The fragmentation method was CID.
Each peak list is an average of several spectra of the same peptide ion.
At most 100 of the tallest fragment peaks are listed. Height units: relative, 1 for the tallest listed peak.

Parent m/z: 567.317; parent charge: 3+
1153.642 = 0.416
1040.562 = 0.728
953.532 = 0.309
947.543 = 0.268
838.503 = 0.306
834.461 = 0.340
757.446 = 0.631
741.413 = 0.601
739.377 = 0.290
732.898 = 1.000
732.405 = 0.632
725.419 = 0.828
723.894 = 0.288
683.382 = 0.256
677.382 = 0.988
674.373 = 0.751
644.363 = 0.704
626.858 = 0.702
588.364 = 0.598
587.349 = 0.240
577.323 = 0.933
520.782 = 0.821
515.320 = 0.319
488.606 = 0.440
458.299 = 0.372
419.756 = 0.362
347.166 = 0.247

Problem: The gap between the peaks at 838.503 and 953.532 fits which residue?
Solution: The difference is 115.029, which corresponds to aspartate (D), residue mass 115.027.

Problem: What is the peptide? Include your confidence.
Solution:
  AFQTVLSDIHQIISK (0.99)

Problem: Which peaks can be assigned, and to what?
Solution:
347.166 b3
419.756 y7++
520.782 y9++
577.323 y10++
588.364 y5
626.858 y11++
677.382 y12++
725.419 y6
732.405 y13-H2O++
732.898 y13-NH3++
741.413 y13++
838.503 y7
953.532 y8
1040.562 y9
1153.642 y10

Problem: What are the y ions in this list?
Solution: y5, y6, y7, y8, y9, y10, y11, y12 and y13.

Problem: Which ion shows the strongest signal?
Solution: The signal at m/z 732.898 corresponds to y13-NH3++, namely the last 13 residues (QTVLSDIHQIISK), charge 2+ after loss of ammonia.

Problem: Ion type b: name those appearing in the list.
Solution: b3.

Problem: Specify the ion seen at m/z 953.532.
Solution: That peak, m/z 953.532, is y8: the last 8 residues (DIHQIISK), charge 1+.